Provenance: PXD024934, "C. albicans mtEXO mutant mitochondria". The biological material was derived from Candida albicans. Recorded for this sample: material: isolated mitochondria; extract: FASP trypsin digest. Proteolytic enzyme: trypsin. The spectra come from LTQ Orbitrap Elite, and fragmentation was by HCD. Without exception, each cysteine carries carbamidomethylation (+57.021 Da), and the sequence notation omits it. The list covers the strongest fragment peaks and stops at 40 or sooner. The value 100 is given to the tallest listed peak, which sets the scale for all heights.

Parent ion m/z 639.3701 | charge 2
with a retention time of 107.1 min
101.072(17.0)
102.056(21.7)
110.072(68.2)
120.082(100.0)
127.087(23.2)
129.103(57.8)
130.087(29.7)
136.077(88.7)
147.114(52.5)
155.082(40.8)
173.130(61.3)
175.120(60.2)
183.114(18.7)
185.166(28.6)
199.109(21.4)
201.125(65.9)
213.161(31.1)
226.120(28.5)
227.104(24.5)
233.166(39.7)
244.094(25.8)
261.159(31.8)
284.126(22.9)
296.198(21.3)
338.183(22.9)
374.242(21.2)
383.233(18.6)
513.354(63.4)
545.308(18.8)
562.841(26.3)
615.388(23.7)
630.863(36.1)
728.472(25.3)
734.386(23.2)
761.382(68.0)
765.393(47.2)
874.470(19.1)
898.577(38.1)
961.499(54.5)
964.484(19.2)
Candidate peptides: unidentified